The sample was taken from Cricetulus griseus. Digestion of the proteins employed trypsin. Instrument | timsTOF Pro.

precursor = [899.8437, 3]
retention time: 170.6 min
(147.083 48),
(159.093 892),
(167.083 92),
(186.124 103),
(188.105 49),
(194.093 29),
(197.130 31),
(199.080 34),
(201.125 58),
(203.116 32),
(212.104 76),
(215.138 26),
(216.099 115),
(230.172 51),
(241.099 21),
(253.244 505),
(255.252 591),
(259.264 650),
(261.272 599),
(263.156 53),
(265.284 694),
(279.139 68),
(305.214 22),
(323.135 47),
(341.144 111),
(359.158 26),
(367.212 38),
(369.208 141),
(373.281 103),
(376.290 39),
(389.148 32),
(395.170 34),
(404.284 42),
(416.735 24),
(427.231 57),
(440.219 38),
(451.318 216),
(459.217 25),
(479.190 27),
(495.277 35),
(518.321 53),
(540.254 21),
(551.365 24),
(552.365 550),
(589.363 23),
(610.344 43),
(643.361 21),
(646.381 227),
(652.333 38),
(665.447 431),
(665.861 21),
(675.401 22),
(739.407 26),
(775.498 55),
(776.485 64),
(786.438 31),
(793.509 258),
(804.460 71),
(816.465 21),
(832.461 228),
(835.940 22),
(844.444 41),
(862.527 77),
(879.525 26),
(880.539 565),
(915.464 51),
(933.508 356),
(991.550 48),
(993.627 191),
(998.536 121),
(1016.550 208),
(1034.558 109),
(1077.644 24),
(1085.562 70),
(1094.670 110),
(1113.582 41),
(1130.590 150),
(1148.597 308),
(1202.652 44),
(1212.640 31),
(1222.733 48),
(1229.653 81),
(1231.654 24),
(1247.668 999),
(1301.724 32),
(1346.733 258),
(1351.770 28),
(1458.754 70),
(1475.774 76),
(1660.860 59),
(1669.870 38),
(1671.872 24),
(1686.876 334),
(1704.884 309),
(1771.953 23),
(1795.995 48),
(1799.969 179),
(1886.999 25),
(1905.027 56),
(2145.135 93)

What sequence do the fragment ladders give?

A neutral mass of 2696.509 Da follows from the precursor at m/z 899.8437 with charge 3+.

y series | from C-terminus | start H2O + H+ (19.018):
y1 451.318: +432.300 = K(+304.21)
y2 552.365: +101.047 = T
y3 665.447: +113.082 = L/I
y4 793.509: +128.062 = Q
y5 880.539: +87.030 = S
y6 993.627: +113.088 = L/I
y7 1094.670: +101.043 = T
y8 1222.733: +128.063 = Q
y9 1351.770: +129.037 = E
From the final y ion to the whole peptide (MH+): 1345.75 = an open gap

b ladder from the N-terminus, baseline proton = 1.007:
b1 404.284: +403.277 = V with the terminal +304.21
b2 518.321: +114.037 = N
b3 646.381: +128.060 = Q
b4 832.461: +186.080 = W
b5 933.508: +101.047 = T
b6 1034.558: +101.050 = T
b7 1148.597: +114.039 = N
b8 1247.668: +99.071 = V
b9 1346.733: +99.065 = V
b10 1475.774: +129.041 = E
b12 1704.884: +229.110 = a gap that may be Q + T (this step gives no order)

With a calculated mass of 2696.499 Da, (tmtpro)-VNQWTTNVVEQTLSQLTK(tmtpro) is the matched peptide. Telling L from I takes more than these masses.

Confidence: secure
Fragment annotation: b8 at 1247.668, imm. W at 159.093, y5 at 880.539, y2 at 552.365, y3 at 665.447, b5 at 933.508, b12-H2O at 1686.876, b12 at 1704.884, b7 at 1148.597, b9 at 1346.733, y4 at 793.509, b4 at 832.461, b3 at 646.381, y1 at 451.318, b6-H2O at 1016.550, y6 at 993.627, b13-H2O at 1799.969, b7-H2O at 1130.590, internal TN at 216.099, y7 at 1094.670, b6 at 1034.558, b8-H2O at 1229.653, y5-H2O at 862.527, b10 at 1475.774, a4 at 804.460, b10-NH3 at 1458.754, y4-NH3 at 776.485, y4-H2O at 775.498, b2 at 518.321, y8 at 1222.733, b1 at 404.284, a1 at 376.290, y9 at 1351.770, internal TL at 215.138, b14-H2O at 1886.999, y7-NH3 at 1077.644, intact tag at 305.214